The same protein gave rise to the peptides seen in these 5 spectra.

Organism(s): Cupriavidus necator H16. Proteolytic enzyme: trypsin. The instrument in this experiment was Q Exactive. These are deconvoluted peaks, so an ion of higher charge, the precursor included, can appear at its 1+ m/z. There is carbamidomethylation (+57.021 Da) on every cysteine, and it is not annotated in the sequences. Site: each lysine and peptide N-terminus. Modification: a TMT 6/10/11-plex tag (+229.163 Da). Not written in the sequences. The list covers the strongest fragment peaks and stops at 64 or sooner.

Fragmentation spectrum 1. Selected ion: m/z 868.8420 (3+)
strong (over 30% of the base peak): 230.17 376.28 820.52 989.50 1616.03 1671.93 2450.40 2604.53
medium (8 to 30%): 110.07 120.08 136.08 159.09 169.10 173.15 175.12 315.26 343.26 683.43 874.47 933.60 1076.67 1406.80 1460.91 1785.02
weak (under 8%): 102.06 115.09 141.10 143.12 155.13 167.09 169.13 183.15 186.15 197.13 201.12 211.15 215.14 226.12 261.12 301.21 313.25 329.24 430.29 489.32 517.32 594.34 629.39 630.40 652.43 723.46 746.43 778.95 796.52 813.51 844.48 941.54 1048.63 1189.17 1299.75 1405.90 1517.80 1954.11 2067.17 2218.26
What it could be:
1. LSSLEDDPLKDLPALYK (0.99)
Ions assigned:
y1: 376.28
y3: 652.43
y4: 723.46
y5: 820.52
y6: 933.60
y7: 1048.63
y8: 1405.90
y10: 1616.03
b1: 343.26
b2: 430.29
b3: 517.32
b4: 630.40
b6: 874.47
b7: 989.50
b10^2+: 778.95
b11: 1671.93
b12: 1785.02
b13^2+: 941.54
a1: 315.26
a3: 489.32
p: 2604.53
internal PA-CO: 141.10
internal PA: 169.10
internal PL-CO: 183.15
internal SL: 201.12
internal PL: 211.15
internal DPLK: 683.43
internal PLKDL: 796.52
E immonium: 102.06
Y immonium: 136.08
tag ion: 230.17

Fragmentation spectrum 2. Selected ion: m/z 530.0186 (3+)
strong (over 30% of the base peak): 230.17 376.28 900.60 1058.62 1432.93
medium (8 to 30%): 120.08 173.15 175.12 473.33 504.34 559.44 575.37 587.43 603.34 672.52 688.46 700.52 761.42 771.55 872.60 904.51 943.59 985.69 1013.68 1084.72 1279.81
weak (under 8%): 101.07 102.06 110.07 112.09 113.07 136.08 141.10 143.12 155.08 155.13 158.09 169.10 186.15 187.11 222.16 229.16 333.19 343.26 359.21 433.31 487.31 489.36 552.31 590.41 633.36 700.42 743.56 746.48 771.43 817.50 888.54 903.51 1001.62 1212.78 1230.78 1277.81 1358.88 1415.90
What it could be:
1. KLAELAQK (0.99)
Ions assigned:
y1: 376.28
y2: 504.34
y3: 575.37
y4: 688.46
y5: 817.50
y6: 888.54
y7: 1001.62
b1: 587.43
b2: 700.52
b3: 771.55
b4: 900.60
b5: 1013.68
b6: 1084.72
b7: 1212.78
y2-NH3: 487.31
a1: 559.44
a2: 672.52
a3: 743.56
a4: 872.60
a5: 985.69
Q immonium: 101.07
E immonium: 102.06
tag ion: 230.17

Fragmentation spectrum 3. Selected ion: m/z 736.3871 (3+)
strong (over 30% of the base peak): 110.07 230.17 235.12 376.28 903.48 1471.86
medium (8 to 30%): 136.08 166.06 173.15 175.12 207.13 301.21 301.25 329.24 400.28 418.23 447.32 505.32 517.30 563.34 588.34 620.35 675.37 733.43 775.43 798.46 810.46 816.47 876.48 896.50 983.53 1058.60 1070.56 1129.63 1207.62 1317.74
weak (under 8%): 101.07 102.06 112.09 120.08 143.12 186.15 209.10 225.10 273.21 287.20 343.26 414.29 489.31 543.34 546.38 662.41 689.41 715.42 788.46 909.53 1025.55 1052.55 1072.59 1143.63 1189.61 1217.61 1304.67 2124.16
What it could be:
1. GMVASLDPHSSYLDEK (0.99)
Ions assigned:
y1: 376.28
y2: 505.32
y3: 620.35
y4: 733.43
y5: 896.50
y6: 983.53
y7: 1070.56
y8: 1207.62
y9: 1304.67
b1: 287.20
b2: 418.23
b3: 517.30
b4: 588.34
b5: 675.37
b6: 788.46
b7: 903.48
y4-H2O: 715.42
y7-H2O: 1052.55
y8-H2O: 1189.61
a3: 489.31
E immonium: 102.06
H immonium: 110.07
Y immonium: 136.08
tag ion: 230.17

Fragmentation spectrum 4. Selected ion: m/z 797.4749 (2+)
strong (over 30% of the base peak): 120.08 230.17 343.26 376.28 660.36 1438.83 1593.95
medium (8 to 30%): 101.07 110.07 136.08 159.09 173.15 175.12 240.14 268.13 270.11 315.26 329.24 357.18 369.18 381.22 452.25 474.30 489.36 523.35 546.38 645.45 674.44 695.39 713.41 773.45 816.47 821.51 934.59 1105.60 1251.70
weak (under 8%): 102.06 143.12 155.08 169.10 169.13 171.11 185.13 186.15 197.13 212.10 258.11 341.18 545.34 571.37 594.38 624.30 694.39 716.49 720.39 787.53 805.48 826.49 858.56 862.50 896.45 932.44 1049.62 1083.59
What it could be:
1. LMADIFGQIK (0.99)
Ions assigned:
y1: 376.28
y2: 489.36
y4: 674.44
y5: 821.51
y6: 934.59
y7: 1049.62
y9: 1251.70
b1: 343.26
b2: 474.30
b3: 545.34
b4: 660.36
b5: 773.45
b8: 1105.60
a1: 315.26
p: 1593.95
Q immonium: 101.07
F immonium: 120.08
tag ion: 230.17

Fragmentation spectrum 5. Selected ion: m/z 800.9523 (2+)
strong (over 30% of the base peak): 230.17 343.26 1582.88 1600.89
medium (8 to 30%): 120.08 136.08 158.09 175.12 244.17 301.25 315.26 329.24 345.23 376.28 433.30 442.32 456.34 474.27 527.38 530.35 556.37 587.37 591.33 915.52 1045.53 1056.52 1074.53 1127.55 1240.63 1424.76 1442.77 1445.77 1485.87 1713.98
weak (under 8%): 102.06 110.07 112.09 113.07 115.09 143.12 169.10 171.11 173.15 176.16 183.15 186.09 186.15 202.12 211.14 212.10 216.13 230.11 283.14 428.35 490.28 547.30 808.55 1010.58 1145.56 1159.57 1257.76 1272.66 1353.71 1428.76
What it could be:
1. VINPIEDTPAFR (0.99)
Ions assigned:
y1: 175.12
y4: 490.28
y5: 591.33
y9: 1045.53
y10: 1159.57
y11: 1272.66
b1: 329.24
b2: 442.32
b3: 556.37
b7: 1010.58
y1-NH3: 158.09
a1: 301.25
p: 1600.89
E immonium: 102.06
R-NH3 immonium: 112.09
F immonium: 120.08
tag ion: 230.17

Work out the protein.
C-terminal processing peptidase-3, periplasmic (ctp, Q0KET9).

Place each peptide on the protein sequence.
LMADIFGQIK (43-52), GMVASLDPHSSYLDEK (71-86), VINPIEDTPAFR (115-126), KLAELAQK (218-225), LSSLEDDPLKDLPALYK (284-300).

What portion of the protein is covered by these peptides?
The sequence coverage is 63 of 535 residues, equal to 12%.